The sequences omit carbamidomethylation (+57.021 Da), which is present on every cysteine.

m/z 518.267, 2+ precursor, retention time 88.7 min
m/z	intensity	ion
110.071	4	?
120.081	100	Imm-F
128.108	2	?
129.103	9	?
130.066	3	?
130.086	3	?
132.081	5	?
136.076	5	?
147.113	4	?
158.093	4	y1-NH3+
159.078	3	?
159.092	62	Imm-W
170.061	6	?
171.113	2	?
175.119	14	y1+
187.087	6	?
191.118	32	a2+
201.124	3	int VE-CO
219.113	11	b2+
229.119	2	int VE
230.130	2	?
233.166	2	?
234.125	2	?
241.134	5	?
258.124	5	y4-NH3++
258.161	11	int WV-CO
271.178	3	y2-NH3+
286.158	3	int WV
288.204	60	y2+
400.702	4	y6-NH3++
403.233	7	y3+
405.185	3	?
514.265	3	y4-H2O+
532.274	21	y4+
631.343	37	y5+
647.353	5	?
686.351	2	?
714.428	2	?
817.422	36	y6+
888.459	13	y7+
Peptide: FAWVEDLR
Reliability: 0.99
Monoisotopic mass: 1034.5185 Da | Intensity explained: 85% | Stretches of unproven order: none

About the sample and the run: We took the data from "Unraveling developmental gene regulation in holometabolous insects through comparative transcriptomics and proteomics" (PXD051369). Origin (species): Bombyx mori. Experimental condition: material: whole animal; time: pupa, day 3 post-pupation; stage: pupa. For digestion, trypsin was used. Measured on Orbitrap Exploris 480 (HCD).